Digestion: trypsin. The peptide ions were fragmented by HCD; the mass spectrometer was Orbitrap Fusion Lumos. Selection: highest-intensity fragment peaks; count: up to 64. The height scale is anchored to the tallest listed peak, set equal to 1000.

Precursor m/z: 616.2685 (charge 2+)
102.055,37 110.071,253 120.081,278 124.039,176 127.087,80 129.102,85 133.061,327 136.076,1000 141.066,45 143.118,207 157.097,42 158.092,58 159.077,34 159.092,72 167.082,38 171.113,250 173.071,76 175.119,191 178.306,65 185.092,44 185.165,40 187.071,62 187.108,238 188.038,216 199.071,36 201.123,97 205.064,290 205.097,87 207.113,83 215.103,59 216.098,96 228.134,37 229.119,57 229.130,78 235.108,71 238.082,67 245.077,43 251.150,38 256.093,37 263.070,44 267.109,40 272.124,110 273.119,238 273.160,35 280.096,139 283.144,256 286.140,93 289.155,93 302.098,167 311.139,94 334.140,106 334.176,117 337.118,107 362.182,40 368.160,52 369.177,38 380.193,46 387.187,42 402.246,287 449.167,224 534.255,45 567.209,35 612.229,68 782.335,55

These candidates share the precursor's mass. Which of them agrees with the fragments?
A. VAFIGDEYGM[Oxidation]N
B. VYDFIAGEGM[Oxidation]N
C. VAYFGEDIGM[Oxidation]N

Option C, VAYFGEDIGM[Oxidation]N. b and y ions that find a matching peak: 4 for A, 3 for B and 6 for C.

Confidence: 99%
Explained peaks:
133.061	y1 +N
280.096	y2 +M[Oxidation]
337.118	y3 +G
171.113	b2 +VA
334.176	b3 +Y
782.335	b7
216.098	y2-CH4SO
263.070	y2-NH3
273.119	y3-CH4SO
143.118	a2
286.140	int(DIG)
302.098	int(GED)
334.140	int(FGE)
368.160	int(YFG)
449.167	int(FGED)
102.055	Imm-E
120.081	Imm-F
136.076	Imm-Y